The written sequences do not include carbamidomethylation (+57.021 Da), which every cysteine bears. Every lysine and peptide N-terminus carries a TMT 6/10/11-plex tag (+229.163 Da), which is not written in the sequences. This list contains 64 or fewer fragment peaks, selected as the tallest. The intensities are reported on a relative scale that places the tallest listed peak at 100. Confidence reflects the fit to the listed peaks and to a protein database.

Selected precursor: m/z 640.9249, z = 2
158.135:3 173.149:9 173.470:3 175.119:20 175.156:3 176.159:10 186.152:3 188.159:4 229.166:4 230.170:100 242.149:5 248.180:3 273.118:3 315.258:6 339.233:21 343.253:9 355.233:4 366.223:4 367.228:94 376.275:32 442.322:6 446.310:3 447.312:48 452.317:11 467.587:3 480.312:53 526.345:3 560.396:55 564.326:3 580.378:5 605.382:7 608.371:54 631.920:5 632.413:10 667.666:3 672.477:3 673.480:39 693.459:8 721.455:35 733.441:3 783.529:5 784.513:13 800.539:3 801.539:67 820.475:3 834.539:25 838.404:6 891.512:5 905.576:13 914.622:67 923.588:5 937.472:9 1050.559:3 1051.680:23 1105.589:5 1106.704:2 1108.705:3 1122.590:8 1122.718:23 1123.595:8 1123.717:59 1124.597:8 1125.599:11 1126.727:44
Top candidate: HIQIIAK
Certainty: 99%
Elemental formula: C54[13C]8H107N13[15N]2O13
Monoisotopic mass: 1279.8382 Da
Error: -2.3 ppm
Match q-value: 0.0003
Ion assignments: 230.17 [intact tag] | 242.15 [int. IQ] | 339.23 [a1] | 355.23 [int. IQI] | 367.23 [b1] | 376.28 [y1] | 447.31 [y2] | 452.32 [a2] | 480.31 [b2] | 560.40 [y3] | 580.38 [a3] | 608.37 [b3] | 631.92 [prec-H2O²⁺] | 632.41 [prec-NH3²⁺] | 673.48 [y4] | 693.46 [a4] | 721.46 [b4] | 784.51 [y5-NH3] | 801.54 [y5] | 834.54 [b5] | 905.58 [b6] | 914.62 [y6]
Probable second peptide in the scan: IVYQSAVDR (2+), giving 175.12 [y1] | 442.32 [b2] | 605.38 [b3] | 733.44 [b4] | 820.48 [b5] | 838.40 [y7] | 891.51 [b6] | 937.47 [y8]

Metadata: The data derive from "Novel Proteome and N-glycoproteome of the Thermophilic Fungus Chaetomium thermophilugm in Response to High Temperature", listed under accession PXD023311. The sample was taken from Thermochaetoides thermophila. Protease used: trypsin. Acquisition: HCD on Q Exactive Plus.